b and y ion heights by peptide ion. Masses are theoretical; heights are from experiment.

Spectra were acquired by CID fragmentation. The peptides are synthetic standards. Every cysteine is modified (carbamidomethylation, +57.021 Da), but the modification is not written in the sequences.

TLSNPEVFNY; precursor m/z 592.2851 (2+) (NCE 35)
{182.081, 18%} [y1] {215.139, 9%} [b2] {296.124, 28%} [y2] {416.214, 21%} [b4] {443.193, 96%} [y3]
{542.261, 30%} [y4] {642.309, 28%} [b6] {741.378, 100%} [b7] {768.356, 47%} [y6] {882.399, 5%} [y7]
{888.446, 39%} [b8] {969.431, 9%} [y8] {1002.489, 53%} [b9]

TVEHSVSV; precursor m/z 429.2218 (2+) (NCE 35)
{201.123, 21%} [b2] {205.118, 73%} [y2] {304.187, 2%} [y3] {327.166, 3%} [b6^2] {330.166, 2%} [b3]
{370.682, 25%} [b7^2] {391.219, 2%} [y4] {467.225, 4%} [b4] {528.278, 3%} [y5] {554.257, 3%} [b5]
{653.325, 100%} [b6] {657.320, 68%} [y6] {740.357, 61%} [b7] {756.389, 2%} [y7]

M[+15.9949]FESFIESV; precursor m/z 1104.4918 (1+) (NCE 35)
{424.154, 27%} [b3] {447.245, 4%} [y4] {511.186, 16%} [b4] {594.313, 10%} [y5] {658.254, 29%} [b5]
{681.345, 9%} [y6] {771.338, 93%} [b6] {810.388, 8%} [y7] {900.381, 100%} [b7] {987.413, 86%} [b8]

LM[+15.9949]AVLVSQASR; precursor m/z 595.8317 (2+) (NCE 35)
{175.119, 2%} [y1] {261.127, 16%} [b2] {262.151, 9%} [y2] {332.164, 24%} [b3] {333.188, 13%} [y3]
{380.719, 2%} [y7^2] {430.253, 2%} [y8^2] {431.232, 38%} [b4] {461.247, 14%} [y4] {539.290, 12%} [y10^2]
{544.316, 32%} [b5] {548.279, 79%} [y5] {643.385, 34%} [b6] {647.347, 60%} [y6] {730.417, 5%} [b7]
{760.431, 100%} [y7] {858.475, 7%} [b8] {859.500, 31%} [y8] {929.512, 11%} [b9] {930.537, 86%} [y9]
{1016.544, 6%} [b10] {1077.572, 1%} [y10]

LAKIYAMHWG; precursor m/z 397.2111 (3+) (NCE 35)
{157.115, 6%} [b3^2] {185.128, 5%} [b2] {200.092, 3%} [y3^2] {262.119, 7%} [y2] {265.613, 3%} [y4^2]
{295.189, 6%} [b5^2] {301.131, 6%} [y5^2] {313.223, 2%} [b3] {330.708, 4%} [b6^2] {382.663, 6%} [y6^2]
{426.307, 3%} [b4] {439.205, 1%} [y7^2] {464.757, 16%} [b8^2] {503.252, 35%} [y8^2] {530.218, 19%} [y4]
{538.771, 100%} [y9^2] {557.797, 2%} [b9^2] {589.371, 3%} [b5] {601.255, 16%} [y5] {660.408, 2%} [b6]
{764.318, 5%} [y6] {791.448, 2%} [b7] {877.403, 6%} [y7]

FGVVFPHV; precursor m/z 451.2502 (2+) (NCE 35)
{205.097, 28%} [b2] {255.145, 15%} [y2] {304.166, 46%} [b3] {349.205, 16%} [y6^2] {352.198, 22%} [y3]
{392.711, 4%} [b7^2] {403.234, 25%} [b4] {499.266, 61%} [y4] {550.302, 7%} [b5] {598.335, 100%} [y5]
{697.403, 20%} [y6] {754.425, 13%} [y7]